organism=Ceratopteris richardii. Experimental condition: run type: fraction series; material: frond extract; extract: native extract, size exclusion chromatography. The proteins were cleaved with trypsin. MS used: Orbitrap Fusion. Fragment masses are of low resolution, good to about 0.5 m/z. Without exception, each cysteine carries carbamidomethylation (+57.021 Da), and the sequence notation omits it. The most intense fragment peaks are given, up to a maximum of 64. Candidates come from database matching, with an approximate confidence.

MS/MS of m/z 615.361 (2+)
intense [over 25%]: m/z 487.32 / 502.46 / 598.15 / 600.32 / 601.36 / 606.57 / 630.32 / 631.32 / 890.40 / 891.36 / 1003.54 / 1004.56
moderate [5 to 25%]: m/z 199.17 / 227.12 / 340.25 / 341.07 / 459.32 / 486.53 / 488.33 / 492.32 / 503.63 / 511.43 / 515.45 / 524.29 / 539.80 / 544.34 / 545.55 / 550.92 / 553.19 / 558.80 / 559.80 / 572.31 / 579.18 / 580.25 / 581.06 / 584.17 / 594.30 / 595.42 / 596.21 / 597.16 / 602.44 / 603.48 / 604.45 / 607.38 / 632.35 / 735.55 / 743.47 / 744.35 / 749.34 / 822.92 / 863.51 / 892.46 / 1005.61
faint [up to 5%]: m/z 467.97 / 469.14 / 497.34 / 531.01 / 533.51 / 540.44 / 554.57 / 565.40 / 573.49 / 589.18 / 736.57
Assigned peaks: [(630.32, "y5"), (600.32, "b5"), (890.40, "y7"), (502.46, "y8²⁺"), (1003.54, "y8"), (631.32, "y5 M+1"), (606.57, "precursor-H2O²⁺"), (487.32, "b4"), (743.47, "y6"), (227.12, "b2"), (340.25, "b3"), (558.80, "y9²⁺"), (199.17, "a2"), (459.32, "a4")]
Likeliest peptide: LLIFIPEEQK (near certain, 99%)
Elemental formula: C59H96N12O16
Share of listed intensity explained: 47%
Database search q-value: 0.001
Source protein: Alpha-galactosidase (KP509_32G023700, A0A8T2QT81)
Residues: 389-398
Protein's organism: Ceratopteris richardii
Precursor neutral mass: 1228.707 Da
Stretches of unproven order: P6-K10